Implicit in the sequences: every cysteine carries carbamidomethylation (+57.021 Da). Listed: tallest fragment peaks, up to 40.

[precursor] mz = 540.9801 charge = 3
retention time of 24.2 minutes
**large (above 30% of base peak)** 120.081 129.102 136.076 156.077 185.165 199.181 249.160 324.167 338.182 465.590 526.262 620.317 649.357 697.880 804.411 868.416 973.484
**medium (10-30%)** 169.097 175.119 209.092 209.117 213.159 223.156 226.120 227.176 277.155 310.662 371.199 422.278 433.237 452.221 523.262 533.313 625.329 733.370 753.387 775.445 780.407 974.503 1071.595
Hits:
  IIPPVKPQQPAGAPAH - almost certain, 99%
Mods: none
Elemental formula: C75H121N21O19
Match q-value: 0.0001
From protein: Uncharacterized protein (TGGT1_268760, S7V5A9)
Measured neutral mass: 1619.918 Da
Stretches of unproven order: P4-K6, P7-Q9, G12-A13, P14-A15
Ions assigned: {"156.077": "y1", "620.317": "y7", "324.167": "y3", "199.181": "a2", "973.484": "y10", "465.590": "y14^3+", "649.357": "y13^2+", "697.880": "y14^2+", "452.221": "y5", "310.662": "y7^2+", "422.278": "int(PPVK)", "226.120": "int(PAG)", "227.176": "b2", "523.262": "y6", "433.237": "y13^3+"}

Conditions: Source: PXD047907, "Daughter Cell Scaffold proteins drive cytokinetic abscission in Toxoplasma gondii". The sample was prepared from Toxoplasma gondii GT1. Tachyzoite lysates immunoprecipitated with anti-HA (Protein A beads); inputs urea/trypsin digested, IPs digested with iST kit (Trypsin/LysC); nanoLC C18 90 min gradient on Q Exactive HF, DDA top20 HCD. Conditions of this sample: material: tachyzoites. The proteins underwent trypsin digestion.